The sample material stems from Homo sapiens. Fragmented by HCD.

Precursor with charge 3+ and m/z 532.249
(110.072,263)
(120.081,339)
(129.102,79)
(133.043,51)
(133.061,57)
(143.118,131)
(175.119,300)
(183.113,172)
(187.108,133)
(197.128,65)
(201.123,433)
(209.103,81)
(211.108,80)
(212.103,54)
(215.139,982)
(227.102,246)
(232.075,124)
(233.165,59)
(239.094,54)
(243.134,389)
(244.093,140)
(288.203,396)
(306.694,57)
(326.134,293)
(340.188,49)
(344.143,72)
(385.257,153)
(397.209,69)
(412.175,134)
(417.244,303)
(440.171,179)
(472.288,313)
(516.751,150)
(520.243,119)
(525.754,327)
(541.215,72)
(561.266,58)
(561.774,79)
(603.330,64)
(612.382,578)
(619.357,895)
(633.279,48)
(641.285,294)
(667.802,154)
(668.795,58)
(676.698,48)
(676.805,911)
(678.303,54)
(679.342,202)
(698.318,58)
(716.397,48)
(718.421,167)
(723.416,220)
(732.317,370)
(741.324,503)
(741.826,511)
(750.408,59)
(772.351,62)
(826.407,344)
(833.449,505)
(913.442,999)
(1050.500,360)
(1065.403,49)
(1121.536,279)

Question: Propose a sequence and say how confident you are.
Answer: LEAC[+57.0215]AHSFFDELR
Estimated confidence: 0.99

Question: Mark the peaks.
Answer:
110.072 immonium H
120.081 immonium F
133.043 immonium C(cam)
175.119 y1
209.103 internal AH
215.139 a2
232.075 internal AC[+57.0215]
243.134 b2
288.203 y2
417.244 y3
440.171 internal AC[+57.0215]AH
516.751 y8-H2O^2
525.754 y8^2
561.266 y9^2
641.285 y10^2
667.802 y11-H2O^2
676.805 y11^2
679.342 y5
732.317 y12-H2O^2
741.324 y12^2
741.826 y12^2 M+1
826.407 y6
913.442 y7
1050.500 y8
1121.536 y9

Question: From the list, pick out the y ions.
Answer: y1, y2, y3, y5, y6, y7, y8, y9, y10, y11 and y12.